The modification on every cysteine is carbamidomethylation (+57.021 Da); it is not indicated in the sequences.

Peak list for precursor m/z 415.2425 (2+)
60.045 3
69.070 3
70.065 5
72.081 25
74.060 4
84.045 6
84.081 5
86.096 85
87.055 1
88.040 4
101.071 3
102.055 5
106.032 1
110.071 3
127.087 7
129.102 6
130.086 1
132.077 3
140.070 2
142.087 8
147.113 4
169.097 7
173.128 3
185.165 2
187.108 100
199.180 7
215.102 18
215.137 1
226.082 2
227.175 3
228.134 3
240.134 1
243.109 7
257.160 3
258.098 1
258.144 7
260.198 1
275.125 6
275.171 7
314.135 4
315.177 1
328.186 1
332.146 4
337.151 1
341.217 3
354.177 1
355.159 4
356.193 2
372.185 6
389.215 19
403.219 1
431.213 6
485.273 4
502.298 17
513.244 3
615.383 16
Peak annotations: 147.113 (y1 +K), 275.171 (y2 +Q), 389.215 (y3 +N), 502.298 (y4 +I), 615.383 (y5 +I), 215.102 (b2 +DV), 328.186 (b3 +I), 129.102 (y1-H2O), 130.086 (y1-NH3), 257.160 (y2-H2O), 258.144 (y2-NH3), 372.185 (y3-NH3), 485.273 (y4-NH3), 88.040 (a1), 187.108 (a2), 199.180 (int. II-CO), 227.175 (int. II), 228.134 (int. IN), 243.109 (int. NQ), 341.217 (int. IIN), 356.193 (int. INQ), 72.081 (immonium V), 84.045 (immonium Q-NH3), 84.081 (immonium K-NH3), 86.096 (immonium L/I), 87.055 (immonium N), 101.071 (immonium Q)
Match: DVIINQK
Estimated probability: 50%
Next best: DVILNQK (50%)
Mass alone cannot separate the I and L versions.

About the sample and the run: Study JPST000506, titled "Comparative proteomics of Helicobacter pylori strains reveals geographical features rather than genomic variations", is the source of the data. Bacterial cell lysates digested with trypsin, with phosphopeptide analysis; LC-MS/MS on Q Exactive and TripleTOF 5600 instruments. Recorded for this sample: organism: Helicobacter pylori. Proteolytic enzyme: trypsin.